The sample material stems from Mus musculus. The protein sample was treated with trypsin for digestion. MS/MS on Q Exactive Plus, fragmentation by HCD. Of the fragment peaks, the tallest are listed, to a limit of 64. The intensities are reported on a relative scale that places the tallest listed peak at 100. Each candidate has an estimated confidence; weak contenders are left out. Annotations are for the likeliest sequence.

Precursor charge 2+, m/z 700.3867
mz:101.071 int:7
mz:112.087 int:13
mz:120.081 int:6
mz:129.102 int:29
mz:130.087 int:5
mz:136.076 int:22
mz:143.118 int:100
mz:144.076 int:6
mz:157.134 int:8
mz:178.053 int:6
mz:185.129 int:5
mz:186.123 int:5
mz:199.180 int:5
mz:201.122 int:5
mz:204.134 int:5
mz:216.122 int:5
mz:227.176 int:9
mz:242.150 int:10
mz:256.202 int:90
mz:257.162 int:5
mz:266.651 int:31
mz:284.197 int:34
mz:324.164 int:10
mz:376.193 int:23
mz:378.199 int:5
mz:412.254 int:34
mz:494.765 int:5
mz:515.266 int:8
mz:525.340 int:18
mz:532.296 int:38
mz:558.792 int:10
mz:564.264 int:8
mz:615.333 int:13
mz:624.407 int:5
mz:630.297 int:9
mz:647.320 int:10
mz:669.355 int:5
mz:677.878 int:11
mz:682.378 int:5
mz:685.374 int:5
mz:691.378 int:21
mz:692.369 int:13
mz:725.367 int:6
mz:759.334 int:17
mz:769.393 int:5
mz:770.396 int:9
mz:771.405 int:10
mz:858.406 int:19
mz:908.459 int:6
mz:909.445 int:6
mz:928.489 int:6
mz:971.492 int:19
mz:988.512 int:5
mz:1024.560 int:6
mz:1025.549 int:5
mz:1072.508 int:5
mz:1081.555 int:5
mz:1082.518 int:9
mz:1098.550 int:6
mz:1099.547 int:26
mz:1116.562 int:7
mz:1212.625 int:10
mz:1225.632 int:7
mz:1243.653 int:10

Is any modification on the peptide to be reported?
Yep: carbamidomethylation on the N-terminus.

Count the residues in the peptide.
Residue count: 12.

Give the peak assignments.
y4 = 376.193, y5 = 532.296, y6 = 647.320, y6++ = 324.164, y9 = 988.512, y9++ = 494.765, y10 = 1116.562, y10++ = 558.792, y11++ = 615.333, b2 = 284.197, b3 = 412.254, b4 = 525.340, b5 = 624.407, b8 = 1024.560, b11 = 1225.632, y5-NH3 = 515.266, y6-NH3 = 630.297, y7-NH3 = 759.334, y8-NH3 = 858.406, y9-NH3 = 971.492, y10-H2O = 1098.550, y10-NH3 = 1099.547, y11-NH3 = 1212.625, a1 = 143.118, a2 = 256.202, prec-H2O++ = 691.378, internal LQ = 242.150, immonium Q = 101.071, immonium R-NH3 = 112.087

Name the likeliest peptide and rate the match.
  [Carbamidomethyl]-LLQLVEDRGSGR: probable, 85%

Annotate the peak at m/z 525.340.
The ion observed at m/z 525.340 is b4. It represents the first 4 residues (LLQL), charge 1+.